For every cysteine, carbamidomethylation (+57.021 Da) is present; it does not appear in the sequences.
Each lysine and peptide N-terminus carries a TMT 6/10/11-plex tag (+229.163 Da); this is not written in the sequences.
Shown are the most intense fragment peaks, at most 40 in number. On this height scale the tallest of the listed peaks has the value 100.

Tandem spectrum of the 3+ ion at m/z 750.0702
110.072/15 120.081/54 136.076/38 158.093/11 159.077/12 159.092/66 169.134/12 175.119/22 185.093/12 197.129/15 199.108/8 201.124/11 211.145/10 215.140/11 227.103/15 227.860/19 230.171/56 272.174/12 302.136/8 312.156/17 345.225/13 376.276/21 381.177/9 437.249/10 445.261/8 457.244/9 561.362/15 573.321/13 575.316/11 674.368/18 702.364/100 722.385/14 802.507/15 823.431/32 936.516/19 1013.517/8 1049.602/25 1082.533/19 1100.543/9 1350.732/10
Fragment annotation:
* 120.081 = imm F
* 158.093 = y1-NH3
* 169.134 = internal PV-CO
* 175.119 = y1
* 197.129 = internal PV
* 199.108 = internal EP-CO
* 215.140 = internal LT
* 227.103 = internal EP
* 230.171 = whole tag
* 302.136 = internal VDS
* 312.156 = internal PVD
* 345.225 = y3
* 445.261 = b3
* 457.244 = y4-NH3
* 573.321 = b4
* 575.316 = y5
* 674.368 = a5
* 702.364 = b5
* 722.385 = y6
* 823.431 = y7
* 936.516 = y8
* 1013.517 = b8
* 1049.602 = y9
* 1082.533 = b9-H2O
* 1100.543 = b9
* 1350.732 = y12
Best hit: AGSQEPVDSVLLTFTEAVR
Estimated confidence: 99%
PTMs: only the fixed ones
Monoisotopic mass: 2247.1950 Da
Precursor error: -2.8 ppm
Cleavages seen: 13 of 18
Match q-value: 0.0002

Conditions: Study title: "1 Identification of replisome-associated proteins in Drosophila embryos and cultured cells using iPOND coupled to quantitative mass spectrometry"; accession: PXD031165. The sample was sourced from Drosophila melanogaster. The sample: extract: iPOND streptavidin pull-down of EdU-labelled nascent chromatin; multiplexed conditions: EdU pulse and thymidine chase replicates. For digestion, trypsin was used. The fragmentation method was HCD.